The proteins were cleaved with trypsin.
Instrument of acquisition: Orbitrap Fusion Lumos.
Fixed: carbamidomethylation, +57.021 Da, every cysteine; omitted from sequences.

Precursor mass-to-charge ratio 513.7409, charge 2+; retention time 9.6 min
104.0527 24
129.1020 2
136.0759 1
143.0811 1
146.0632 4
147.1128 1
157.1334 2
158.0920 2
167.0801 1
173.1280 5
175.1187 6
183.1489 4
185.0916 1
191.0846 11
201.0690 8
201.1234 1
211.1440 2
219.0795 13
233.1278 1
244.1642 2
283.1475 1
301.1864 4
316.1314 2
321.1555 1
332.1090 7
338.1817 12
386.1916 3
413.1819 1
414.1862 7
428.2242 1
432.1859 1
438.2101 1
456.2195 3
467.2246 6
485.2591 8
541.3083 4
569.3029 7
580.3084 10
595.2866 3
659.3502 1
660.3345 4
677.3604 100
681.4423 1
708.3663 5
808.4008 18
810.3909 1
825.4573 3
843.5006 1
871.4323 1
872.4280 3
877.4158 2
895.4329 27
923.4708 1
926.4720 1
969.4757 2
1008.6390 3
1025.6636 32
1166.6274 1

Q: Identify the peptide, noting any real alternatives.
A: {"MSMPLEYR": 0.99}

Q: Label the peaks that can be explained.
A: 175.1187: y1; 338.1817: y2; 467.2246: y3; 580.3084: y4; 677.3604: y5; 808.4008: y6; 895.4329: y7; 219.0795: b2; 158.0920: y1-NH3; 321.1555: y2-NH3; 659.3502: y5-H2O; 660.3345: y5-NH3; 877.4158: y7-H2O; 201.0690: b2-H2O; 332.1090: b3-H2O; 191.0846: a2; 183.1489: int(PL-CO); 211.1440: int(PL); 316.1314: int(SMP); 104.0527: Imm-M; 136.0759: Imm-Y

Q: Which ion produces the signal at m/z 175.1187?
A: m/z 175.1187 is labelled y1, which refers to the last residue (R), charge 1+.

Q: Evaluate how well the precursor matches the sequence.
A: Theory gives m/z 513.7410; the error is then -0.2 ppm.